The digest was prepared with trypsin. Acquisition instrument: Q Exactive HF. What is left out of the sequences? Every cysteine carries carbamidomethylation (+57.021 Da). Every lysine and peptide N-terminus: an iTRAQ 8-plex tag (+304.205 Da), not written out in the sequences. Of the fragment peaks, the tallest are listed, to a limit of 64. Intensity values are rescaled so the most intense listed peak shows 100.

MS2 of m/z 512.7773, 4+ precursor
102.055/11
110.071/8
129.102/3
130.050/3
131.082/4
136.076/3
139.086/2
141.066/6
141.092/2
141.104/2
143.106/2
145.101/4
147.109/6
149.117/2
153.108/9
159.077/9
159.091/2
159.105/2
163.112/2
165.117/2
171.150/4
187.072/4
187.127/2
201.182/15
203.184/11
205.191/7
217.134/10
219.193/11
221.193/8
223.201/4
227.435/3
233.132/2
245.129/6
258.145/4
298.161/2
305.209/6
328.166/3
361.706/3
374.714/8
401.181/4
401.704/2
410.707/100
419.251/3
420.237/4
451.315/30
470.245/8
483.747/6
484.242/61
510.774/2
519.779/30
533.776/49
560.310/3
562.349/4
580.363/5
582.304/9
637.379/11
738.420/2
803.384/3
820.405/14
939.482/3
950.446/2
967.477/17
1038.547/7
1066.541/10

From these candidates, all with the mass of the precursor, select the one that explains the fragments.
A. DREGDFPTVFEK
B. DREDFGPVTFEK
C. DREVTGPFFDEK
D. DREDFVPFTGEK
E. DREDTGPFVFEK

Choice D (DREDFVPFTGEK). b and y ion matches: 3 for A, 7 for B, 3 for C, 12 for D and 5 for E.

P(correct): 99%
Assignments:
* 102.06 = E immonium
* 131.08 = internal-TG-CO
* 141.07 = internal-TG-H2O
* 159.08 = internal-TG
* 187.07 = internal-GE
* 217.13 = internal-PF-CO
* 245.13 = internal-PF
* 305.21 = whole tag
* 401.70 = b4-H2O²⁺
* 410.71 = b4²⁺
* 420.24 = b1
* 451.32 = y1
* 484.24 = b5²⁺
* 533.78 = b6²⁺
* 562.35 = y2-H2O
* 580.36 = y2
* 582.30 = b7²⁺
* 637.38 = y3
* 738.42 = y4
* 803.38 = b4-NH3
* 820.41 = b4
* 939.48 = a5
* 950.45 = b5-NH3
* 967.48 = b5
* 1038.55 = a6
* 1066.54 = b6